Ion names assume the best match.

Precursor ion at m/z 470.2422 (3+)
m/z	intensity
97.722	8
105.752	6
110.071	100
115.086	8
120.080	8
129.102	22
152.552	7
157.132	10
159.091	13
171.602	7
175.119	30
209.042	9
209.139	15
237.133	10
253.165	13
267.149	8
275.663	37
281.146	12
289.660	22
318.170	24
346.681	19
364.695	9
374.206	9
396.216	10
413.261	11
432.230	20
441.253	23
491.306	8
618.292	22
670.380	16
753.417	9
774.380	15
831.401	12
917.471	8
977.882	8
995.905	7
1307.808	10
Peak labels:
y1 +R 175.119
y3 +AW 432.230
y5 +AD 618.292
y7 +GV 774.380
y8 +G 831.401
b4 441.253
b5++ +H 289.660
b6++ +G 318.170
b7++ +G 346.681
b8++ +V 396.216
b2-NH3 253.165
b5-NH3++ 281.146
a4 413.261
immonium H 110.071
immonium W 159.091
Proposed sequence: RLGNHGGVADAWR (near certain, 99%)
Calculated mass: 1407.7120 Da
Precursor mass error: -5.1 ppm
Organism: Nitrospira moscoviensis
Measured neutral mass: 1407.705 Da
Residues the ladder does not order: R1-N4, A9-D10, A11-W12

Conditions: The sample was obtained from Nitrospira moscoviensis. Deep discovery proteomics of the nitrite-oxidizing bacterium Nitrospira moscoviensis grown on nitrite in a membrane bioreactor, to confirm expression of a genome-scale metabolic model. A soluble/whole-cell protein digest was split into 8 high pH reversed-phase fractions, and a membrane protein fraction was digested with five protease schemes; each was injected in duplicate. Enzyme used for proteolysis: trypsin. The mass spectrometer used for acquisition was Q Exactive.